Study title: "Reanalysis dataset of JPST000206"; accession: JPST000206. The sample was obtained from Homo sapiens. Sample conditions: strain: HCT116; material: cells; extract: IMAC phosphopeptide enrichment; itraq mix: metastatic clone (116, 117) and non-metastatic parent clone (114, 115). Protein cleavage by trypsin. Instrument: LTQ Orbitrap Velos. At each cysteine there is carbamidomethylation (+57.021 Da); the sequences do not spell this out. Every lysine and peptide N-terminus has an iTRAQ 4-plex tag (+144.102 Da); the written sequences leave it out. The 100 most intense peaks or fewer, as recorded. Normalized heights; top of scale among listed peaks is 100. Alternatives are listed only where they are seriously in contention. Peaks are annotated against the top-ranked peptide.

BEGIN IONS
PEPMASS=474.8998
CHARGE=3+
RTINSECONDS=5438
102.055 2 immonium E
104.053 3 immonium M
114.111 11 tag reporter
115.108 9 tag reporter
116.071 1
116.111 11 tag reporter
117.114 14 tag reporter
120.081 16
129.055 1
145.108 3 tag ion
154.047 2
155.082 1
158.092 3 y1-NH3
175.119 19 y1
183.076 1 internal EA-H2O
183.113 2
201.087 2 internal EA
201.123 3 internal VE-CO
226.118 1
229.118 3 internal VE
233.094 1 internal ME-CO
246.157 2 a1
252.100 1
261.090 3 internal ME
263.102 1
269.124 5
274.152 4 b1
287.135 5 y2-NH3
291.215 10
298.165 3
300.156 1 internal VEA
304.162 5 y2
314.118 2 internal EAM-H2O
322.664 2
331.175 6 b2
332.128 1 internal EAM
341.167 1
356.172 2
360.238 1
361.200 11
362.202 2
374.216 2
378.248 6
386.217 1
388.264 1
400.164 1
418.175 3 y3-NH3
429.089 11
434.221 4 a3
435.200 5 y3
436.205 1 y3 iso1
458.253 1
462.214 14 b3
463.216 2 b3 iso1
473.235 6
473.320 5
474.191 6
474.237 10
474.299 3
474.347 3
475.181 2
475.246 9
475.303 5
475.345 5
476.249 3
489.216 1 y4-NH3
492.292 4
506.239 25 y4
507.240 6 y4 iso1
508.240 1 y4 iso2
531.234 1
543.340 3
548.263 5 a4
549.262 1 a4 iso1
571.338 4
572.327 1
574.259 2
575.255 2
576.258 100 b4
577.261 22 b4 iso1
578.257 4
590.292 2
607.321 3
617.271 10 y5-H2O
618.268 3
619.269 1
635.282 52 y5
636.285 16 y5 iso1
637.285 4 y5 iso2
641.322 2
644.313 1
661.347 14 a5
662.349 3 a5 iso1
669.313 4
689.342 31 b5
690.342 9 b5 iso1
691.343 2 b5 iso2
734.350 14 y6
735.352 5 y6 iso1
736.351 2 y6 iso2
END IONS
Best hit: EGMNIVEAMER 99%
Modifications: only the fixed ones
Molecular formula: C55[13C]3H99N16[15N]O20S2
Share of listed intensity explained: 72%
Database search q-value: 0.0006
Protein's organism: Homo sapiens